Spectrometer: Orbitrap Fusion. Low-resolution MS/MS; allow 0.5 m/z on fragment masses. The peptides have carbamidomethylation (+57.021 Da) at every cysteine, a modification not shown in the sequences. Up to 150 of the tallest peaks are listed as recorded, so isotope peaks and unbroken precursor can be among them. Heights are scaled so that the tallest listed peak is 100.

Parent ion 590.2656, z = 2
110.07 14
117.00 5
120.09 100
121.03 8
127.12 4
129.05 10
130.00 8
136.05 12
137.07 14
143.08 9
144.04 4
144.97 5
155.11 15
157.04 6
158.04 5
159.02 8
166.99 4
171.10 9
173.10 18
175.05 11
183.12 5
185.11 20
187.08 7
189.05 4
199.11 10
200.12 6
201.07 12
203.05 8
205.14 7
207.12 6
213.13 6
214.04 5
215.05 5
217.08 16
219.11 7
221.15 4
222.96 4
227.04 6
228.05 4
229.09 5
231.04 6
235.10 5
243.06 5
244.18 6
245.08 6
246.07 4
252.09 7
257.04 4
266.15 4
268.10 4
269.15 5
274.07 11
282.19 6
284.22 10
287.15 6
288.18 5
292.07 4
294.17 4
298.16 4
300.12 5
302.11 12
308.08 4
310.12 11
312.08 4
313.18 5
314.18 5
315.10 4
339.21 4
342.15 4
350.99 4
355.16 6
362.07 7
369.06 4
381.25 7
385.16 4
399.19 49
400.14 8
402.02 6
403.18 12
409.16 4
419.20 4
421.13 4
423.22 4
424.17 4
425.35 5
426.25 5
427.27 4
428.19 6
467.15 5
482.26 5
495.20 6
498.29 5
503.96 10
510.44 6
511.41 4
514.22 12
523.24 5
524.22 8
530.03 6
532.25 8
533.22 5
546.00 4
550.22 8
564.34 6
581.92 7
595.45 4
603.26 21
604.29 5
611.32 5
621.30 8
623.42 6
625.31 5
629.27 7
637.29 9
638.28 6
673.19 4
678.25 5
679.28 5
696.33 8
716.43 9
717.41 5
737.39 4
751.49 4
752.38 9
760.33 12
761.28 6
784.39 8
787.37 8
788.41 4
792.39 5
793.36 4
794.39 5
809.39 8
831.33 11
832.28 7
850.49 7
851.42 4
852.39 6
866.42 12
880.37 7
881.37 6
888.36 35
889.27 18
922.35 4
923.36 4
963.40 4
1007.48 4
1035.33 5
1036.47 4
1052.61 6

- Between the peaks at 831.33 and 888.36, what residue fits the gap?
  Between the peaks lies a gap of 57.03, matching glycine (G), for which the residue mass is 57.02.

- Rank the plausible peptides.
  {"GSFGAMDDPFK(+8)": 0.99}

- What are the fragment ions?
  * 117.00 = a2
* 120.09 = imm. F
* 137.07 = y1-H2O
* 144.97 = b2
* 155.11 = y1
* 274.07 = b3-H2O
* 284.22 = y2-H2O
* 292.07 = b3
* 302.11 = y2
* 399.19 = y3
* 400.14 = y3 13C
* 514.22 = y4
* 629.27 = y5
* 760.33 = y6
* 761.28 = y6 13C
* 831.33 = y7
* 832.28 = y7 13C
* 888.36 = y8
* 889.27 = y8 13C

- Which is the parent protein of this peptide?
  Epidermal growth factor receptor substrate 15-like 1 (EPS15L1, Q9UBC2), residues 592 to 602.

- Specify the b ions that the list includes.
  b2 and b3.

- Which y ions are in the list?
  y1, y2, y3, y4, y5, y6, y7 and y8.